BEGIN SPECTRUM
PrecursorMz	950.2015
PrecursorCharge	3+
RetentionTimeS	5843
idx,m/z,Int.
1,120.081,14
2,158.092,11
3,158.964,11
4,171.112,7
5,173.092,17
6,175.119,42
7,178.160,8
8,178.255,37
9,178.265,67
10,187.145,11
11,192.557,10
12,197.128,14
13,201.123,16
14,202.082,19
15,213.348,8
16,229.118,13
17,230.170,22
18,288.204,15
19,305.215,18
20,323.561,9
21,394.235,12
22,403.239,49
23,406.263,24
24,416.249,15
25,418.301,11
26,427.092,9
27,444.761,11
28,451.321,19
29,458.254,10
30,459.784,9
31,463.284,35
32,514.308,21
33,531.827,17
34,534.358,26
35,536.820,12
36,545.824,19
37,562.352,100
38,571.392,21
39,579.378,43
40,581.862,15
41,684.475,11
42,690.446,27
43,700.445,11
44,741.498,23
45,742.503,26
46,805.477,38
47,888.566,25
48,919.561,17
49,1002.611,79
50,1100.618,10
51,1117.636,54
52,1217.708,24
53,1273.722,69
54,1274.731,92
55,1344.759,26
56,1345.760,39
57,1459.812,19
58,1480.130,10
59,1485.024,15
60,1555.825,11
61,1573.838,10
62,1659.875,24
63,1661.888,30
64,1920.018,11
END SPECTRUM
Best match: TGVK[+304.2071]DLTAVSNNAGVDNFGLGLLLR, 99%
Modifications: a TMTpro tag on K4; Chemical formula: C119[13C]7H211N33[15N]2O39; Share of listed intensity explained: 53%; Bond coverage: 16 of 24; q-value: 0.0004; Taxon: Mus musculus; Order taken from the database: T1-G2, V3-K4, T7-A8, S10-N12, G14-V15, G21-L23
Ions assigned:
120.081 Imm-F
158.092 y(1)-NH3
171.112 int(AV)
173.092 int(TA)
175.119 y(1)
201.123 int(DL-CO)
202.082 int(SN)
229.118 int(DL)
288.204 y(2)
305.215 whole tag
394.235 b(5)-H2O++
403.239 b(5)++
459.784 b(6)++
536.820 b(8)-H2O++
545.824 b(8)++
571.392 y(5)
684.475 y(6)
690.446 b(4)
741.498 y(7)
805.477 b(5)
888.566 y(8)
1002.611 y(9)
1100.618 y(10)-NH3
1117.636 y(10)
1273.722 y(12)
1274.731 y(12) isotope
1344.759 y(13)
1345.760 y(23)++
1555.825 y(15)-NH3
1659.875 y(16)

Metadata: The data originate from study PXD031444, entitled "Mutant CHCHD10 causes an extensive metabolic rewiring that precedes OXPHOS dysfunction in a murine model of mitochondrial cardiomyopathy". The sample material stems from Mus musculus. Recorded for this sample: material: heart. Protease: trypsin. Tandem mass spectra were obtained on Orbitrap Fusion Lumos by means of HCD fragmentation.